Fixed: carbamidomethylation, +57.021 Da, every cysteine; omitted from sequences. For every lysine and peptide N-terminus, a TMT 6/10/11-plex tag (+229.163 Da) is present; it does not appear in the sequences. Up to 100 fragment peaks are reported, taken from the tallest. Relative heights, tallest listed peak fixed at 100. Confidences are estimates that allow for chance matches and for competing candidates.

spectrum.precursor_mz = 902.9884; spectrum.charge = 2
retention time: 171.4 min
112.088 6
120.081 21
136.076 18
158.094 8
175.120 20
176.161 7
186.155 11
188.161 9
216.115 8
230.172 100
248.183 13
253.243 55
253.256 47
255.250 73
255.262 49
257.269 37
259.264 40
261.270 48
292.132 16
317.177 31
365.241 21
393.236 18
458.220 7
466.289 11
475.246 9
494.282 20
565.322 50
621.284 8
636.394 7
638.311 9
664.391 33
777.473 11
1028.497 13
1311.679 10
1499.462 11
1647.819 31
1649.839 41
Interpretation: YTAVISGFVYGGWR, 99%
Elemental formula: C84[13C]4H126N19[15N]O21 | Theoretical neutral mass: 1803.9511 Da | Error: +6.2 ppm | Backbone bonds with an ion: 8 of 13 | Measured neutral mass: 1803.962 Da | Order not fixed by the main ion series: S6-V9, G11-W13
Marked peaks:
230.172: tag ion
565.322: b3
664.391: b4
365.241: a1
120.081: Imm-F
494.282: b2
175.120: y1
393.236: b1
136.076: Imm-Y
292.132: internal SGF
1028.497: y9
777.473: b5
466.289: a2
1311.679: y12
638.311: y5
475.246: y4
158.094: y1-NH3
621.284: y5-NH3
636.394: a4
458.220: y4-NH3
112.088: Imm-R-NH3

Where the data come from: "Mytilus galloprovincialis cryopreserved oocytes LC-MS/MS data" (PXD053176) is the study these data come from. Taxonomy: Mytilus galloprovincialis. Experimental condition: material: oocytes; multiplexed conditions: seawater control, DMSO 1.5 M, ethylene glycol 1.5 M, each cryoprotectant with flash freezing or monitored slow freezing; fraction: 8. Proteins were cut into peptides with trypsin. Instrument = LTQ Orbitrap Elite.